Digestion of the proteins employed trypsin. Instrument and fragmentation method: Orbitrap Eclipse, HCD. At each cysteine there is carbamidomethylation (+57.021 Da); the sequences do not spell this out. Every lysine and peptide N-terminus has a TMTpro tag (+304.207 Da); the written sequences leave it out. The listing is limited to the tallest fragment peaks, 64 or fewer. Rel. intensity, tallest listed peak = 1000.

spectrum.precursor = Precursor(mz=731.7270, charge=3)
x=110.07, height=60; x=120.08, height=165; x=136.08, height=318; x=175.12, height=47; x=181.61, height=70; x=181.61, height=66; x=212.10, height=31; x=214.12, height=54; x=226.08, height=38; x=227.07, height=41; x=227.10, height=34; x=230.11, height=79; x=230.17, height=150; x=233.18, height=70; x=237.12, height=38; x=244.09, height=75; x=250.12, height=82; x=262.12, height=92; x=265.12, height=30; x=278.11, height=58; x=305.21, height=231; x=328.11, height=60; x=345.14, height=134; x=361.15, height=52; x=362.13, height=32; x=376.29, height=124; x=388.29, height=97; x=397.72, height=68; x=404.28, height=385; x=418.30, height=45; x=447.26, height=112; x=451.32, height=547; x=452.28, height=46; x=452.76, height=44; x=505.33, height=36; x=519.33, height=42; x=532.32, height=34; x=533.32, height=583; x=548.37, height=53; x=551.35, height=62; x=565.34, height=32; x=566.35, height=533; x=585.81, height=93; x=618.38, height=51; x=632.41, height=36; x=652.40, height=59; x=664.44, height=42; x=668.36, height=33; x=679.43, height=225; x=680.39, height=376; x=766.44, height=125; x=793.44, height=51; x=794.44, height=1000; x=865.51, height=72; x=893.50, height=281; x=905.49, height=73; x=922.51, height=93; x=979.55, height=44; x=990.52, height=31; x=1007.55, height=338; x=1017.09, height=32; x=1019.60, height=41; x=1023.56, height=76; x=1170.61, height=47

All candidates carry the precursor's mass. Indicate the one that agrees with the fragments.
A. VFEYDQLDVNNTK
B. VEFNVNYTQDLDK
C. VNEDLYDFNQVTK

Option B. Per candidate, the matched b and y ions number 4 for A, 12 for B and 2 for C.

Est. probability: 99%
Peak identities: 120.08 [Imm-F] | 136.08 [Imm-Y] | 212.10 [int(TQ-H2O)] | 214.12 [int(NV)] | 230.11 [int(TQ)] | 237.12 [int(YT-CO)] | 244.09 [int(QD)] | 250.12 [int(NY-CO)] | 262.12 [int(FN)] | 265.12 [int(YT)] | 278.11 [int(NY)] | 305.21 [whole tag] | 345.14 [int(TQD)] | 376.29 [a1] | 404.28 [b1] | 451.32 [y1] | 452.76 [y5-H2O²⁺] | 505.33 [a2] | 533.32 [b2] | 566.35 [y2] | 652.40 [a3] | 679.43 [y3] | 680.39 [b3] | 766.44 [a4] | 794.44 [b4] | 865.51 [a5] | 893.50 [b5] | 905.49 [y5-NH3] | 922.51 [y5] | 979.55 [a6] | 990.52 [b6-NH3] | 1007.55 [b6] | 1023.56 [y6] | 1170.61 [b7]